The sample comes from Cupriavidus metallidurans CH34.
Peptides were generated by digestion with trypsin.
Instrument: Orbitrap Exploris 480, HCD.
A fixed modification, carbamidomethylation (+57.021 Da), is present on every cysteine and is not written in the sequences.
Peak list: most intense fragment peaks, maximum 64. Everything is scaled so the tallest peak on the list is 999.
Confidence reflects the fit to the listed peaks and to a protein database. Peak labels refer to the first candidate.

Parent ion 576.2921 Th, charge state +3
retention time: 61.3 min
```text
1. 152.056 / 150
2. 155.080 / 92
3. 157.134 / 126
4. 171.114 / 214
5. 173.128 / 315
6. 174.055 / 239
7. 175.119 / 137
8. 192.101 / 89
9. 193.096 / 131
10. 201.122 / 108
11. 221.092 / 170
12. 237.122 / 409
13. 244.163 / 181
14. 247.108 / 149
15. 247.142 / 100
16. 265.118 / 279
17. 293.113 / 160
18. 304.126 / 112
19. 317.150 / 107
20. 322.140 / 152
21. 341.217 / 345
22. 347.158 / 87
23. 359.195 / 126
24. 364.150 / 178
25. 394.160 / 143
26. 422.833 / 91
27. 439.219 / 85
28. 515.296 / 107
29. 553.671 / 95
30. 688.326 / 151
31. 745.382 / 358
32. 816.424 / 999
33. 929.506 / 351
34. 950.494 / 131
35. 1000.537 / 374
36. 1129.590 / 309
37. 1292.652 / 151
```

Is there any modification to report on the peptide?
No.

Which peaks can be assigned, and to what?
b2 171.114, int. GYT 322.140, y3 359.195, int. YEA 364.150, int. TYE 394.160, y4 515.296, y6 745.382, y7 816.424, y8 929.506, y9 1000.537, y10 1129.590, y11 1292.652

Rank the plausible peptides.
1. LGYTYEAIATERPDK (0.99)

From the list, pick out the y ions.
y3, y4, y6, y7, y8, y9, y10 and y11.

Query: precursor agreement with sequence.
The mass error is -1.7 ppm, as the calculated m/z is 576.2931.

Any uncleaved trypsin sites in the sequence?
No missed cleavages.

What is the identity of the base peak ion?
The ion observed at m/z 816.424 is y7. It represents the last 7 residues (ATERPDK), charge 1+.